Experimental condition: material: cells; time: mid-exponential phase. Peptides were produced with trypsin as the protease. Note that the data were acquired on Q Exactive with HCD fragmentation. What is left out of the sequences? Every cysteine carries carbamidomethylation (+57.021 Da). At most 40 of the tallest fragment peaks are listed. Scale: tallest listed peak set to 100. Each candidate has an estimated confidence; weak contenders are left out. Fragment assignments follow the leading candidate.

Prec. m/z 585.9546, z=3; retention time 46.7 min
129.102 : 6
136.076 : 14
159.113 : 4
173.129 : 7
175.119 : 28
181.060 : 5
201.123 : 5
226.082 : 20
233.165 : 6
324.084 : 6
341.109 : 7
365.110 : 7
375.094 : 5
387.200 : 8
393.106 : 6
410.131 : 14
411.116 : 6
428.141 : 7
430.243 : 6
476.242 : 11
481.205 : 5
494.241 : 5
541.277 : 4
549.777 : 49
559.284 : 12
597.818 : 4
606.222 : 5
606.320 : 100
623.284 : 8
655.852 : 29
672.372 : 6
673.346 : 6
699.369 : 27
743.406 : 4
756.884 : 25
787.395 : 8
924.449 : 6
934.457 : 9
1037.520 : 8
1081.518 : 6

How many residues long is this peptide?
14 residues in total.

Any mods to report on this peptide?
Modifications to report: none.

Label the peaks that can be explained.
y1 (175.119), y3 (387.200), y7²⁺ (476.242), y8²⁺ (549.777), y9²⁺ (606.320), y10²⁺ (655.852), y11²⁺ (699.369), y12²⁺ (756.884), y5-NH3 (673.346), y7-NH3 (934.457), y8-NH3 (1081.518), b2-H2O (226.082), b3-H2O (341.109), b4-H2O (428.141)

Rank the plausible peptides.
1) ENDSVIFFNFRPDR (very high, 99%)

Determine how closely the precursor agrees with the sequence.
A theoretical m/z of 585.9532 puts the error at +2.5 ppm.

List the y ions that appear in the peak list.
y1, y3, y7, y8, y9, y10, y11 and y12.